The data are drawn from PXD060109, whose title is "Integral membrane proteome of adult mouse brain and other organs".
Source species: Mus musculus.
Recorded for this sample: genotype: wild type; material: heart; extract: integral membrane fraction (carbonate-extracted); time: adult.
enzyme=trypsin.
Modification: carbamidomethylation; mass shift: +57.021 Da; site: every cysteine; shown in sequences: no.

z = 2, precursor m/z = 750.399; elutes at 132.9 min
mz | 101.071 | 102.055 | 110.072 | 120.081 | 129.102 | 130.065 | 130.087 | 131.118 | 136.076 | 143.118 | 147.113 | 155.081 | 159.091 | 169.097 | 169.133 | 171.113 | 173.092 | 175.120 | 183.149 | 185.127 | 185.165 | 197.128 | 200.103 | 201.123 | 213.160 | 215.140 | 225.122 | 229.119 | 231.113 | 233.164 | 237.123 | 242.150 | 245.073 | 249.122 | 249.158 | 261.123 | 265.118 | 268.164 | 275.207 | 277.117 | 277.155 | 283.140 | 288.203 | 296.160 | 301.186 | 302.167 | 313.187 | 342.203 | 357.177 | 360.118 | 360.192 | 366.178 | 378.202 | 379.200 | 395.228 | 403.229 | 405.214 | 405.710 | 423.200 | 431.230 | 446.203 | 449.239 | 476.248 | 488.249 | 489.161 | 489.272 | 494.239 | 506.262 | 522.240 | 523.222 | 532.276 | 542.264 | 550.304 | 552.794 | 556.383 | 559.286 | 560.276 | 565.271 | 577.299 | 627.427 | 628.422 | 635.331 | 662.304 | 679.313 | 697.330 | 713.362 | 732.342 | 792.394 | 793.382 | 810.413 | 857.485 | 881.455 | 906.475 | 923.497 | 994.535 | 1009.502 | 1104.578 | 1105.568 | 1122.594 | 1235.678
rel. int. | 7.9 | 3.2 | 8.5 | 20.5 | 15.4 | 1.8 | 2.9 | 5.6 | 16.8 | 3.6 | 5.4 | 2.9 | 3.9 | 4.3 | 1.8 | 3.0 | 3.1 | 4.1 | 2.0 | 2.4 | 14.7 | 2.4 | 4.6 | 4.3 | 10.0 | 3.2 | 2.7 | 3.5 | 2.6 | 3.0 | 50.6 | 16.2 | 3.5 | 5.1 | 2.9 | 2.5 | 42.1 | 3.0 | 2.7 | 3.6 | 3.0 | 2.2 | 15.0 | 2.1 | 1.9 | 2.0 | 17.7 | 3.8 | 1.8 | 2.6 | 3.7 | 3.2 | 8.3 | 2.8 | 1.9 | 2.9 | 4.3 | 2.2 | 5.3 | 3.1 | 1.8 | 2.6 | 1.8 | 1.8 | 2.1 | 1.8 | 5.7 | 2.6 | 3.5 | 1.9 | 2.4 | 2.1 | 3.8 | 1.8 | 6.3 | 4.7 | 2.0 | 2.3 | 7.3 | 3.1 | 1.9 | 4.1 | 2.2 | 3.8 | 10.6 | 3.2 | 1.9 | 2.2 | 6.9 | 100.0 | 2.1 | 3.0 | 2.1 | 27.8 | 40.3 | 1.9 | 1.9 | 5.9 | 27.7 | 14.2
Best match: TYLQALPYFDRL
Confidence: 99%
Mods: none; Bond coverage: 9 of 11; From protein: NADH dehydrogenase [ubiquinone] iron-sulfur protein 2, mitochondrial (Ndufs2, Q91WD5); Location: 128-139; Precursor neutral mass: 1498.783 Da; Termini: one end was not made by the enzyme; Residues whose order the peaks leave open: T1-Y2, R11-L12
Peak annotations:
immonium Q: 101.071
immonium F: 120.081
immonium Y: 136.076
AL internal: 185.127
QA internal: 200.103
a2: 237.123
LQ internal: 242.150
YL-CO internal: 249.158
PY internal: 261.123
b2: 265.118
YL internal: 277.155
y2: 288.203
LQA internal: 313.187
b3-H2O: 360.192
b3: 378.202
y3: 403.229
YLQ internal: 405.214
y6^2: 405.710
YLQA internal: 476.248
b4-H2O: 488.249
b4: 506.262
PYFD internal: 523.222
y4: 550.304
y9-H2O^2: 552.794
b5-H2O: 559.286
b5-NH3: 560.276
b5: 577.299
y5: 713.362
y6-NH3: 793.382
y6: 810.413
y7-NH3: 906.475
y7: 923.497
y8: 994.535
y9-H2O: 1104.578
y9-NH3: 1105.568
y9: 1122.594
y10: 1235.678